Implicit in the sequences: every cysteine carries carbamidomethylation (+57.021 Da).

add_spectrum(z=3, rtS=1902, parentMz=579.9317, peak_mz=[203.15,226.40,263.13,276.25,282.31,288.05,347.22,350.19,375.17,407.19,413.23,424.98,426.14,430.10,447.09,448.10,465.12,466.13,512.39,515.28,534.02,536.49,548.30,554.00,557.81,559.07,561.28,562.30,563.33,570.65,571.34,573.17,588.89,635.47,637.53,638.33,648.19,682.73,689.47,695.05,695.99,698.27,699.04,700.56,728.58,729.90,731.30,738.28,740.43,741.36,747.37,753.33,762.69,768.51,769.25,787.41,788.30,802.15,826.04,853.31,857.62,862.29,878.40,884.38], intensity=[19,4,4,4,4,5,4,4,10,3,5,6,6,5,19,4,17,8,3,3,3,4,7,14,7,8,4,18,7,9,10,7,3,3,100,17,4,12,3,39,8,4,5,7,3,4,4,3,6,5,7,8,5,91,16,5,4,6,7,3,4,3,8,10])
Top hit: SDFDPGQDTYQHPPK(+6.02)
Confidence in the match: 99%
Modifications: a heavy SILAC label on K15
Chemical formula: C70[13C]6H106N20O27
Precursor mass error: -0.3 ppm
Cleavages seen: 8 of 14
Source protein: Aconitate hydratase, mitochondrial (Aco2, Q99KI0)
Position in protein: 535-549
Taxon: Mus musculus
Neutral mass: 1736.773 Da
Order taken from the database: G6-Q7, T9-H12, P13-K15
Matched peaks:
m/z 347.22: y3
m/z 588.89: y10^2+
m/z 637.53: y11^2+
m/z 695.05: y12^2+
m/z 768.51: y13^2+
m/z 826.04: y14^2+
m/z 203.15: b2
m/z 350.19: b3
m/z 465.12: b4
m/z 562.30: b5
m/z 747.37: b7
m/z 862.29: b8
m/z 447.09: b4-H2O
m/z 448.10: b4-H2O 13C
m/z 563.33: b5 13C

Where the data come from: organism=Mus musculus. Recorded for this sample: treatment: pulsed SILAC heavy lysine diet. Digest: trypsin. The experiment used CID for fragmentation. Low-resolution MS/MS; allow 0.5 m/z on fragment masses.